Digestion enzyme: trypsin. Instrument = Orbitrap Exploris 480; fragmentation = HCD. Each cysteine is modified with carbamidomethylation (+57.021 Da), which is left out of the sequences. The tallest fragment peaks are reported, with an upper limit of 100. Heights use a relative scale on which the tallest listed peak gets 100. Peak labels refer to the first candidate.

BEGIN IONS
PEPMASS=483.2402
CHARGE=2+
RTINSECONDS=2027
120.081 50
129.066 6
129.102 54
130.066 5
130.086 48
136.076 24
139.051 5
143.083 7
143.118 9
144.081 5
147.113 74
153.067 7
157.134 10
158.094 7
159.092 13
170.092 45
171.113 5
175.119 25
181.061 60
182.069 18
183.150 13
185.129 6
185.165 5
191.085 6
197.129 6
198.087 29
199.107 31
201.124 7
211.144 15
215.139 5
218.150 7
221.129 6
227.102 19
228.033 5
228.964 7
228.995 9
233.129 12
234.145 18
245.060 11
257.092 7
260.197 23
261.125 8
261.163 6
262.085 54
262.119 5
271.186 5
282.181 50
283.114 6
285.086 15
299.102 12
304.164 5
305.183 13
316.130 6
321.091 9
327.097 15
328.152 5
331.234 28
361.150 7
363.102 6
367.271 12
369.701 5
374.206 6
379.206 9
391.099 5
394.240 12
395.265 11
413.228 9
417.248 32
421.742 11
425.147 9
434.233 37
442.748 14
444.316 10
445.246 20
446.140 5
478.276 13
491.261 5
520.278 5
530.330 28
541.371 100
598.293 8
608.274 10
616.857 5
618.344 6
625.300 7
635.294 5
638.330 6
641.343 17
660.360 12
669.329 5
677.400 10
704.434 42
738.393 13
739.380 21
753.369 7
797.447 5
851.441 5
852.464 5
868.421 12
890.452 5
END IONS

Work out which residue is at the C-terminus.
That is lysine (K).

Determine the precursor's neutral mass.
That works out to 964.466 Da: (m/z − 1.00728) × 2.

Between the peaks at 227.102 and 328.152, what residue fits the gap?
The interval measures 101.050 and matches threonine (T), residue mass 101.048.

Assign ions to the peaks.
147.113 = y1; 234.145 = y2; 305.183 = y3; 491.261 = y4; 638.330 = y5; 739.380 = y6; 868.421 = y7; 227.102 = b2; 328.152 = b3; 129.102 = y1-H2O; 130.086 = y1-NH3; 199.107 = a2; 120.081 = imm(F); 159.092 = imm(W)

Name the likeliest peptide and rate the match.
PETFWASK (prob. 99%)

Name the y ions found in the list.
y1, y2, y3, y4, y5, y6 and y7.

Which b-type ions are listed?
b2 and b3.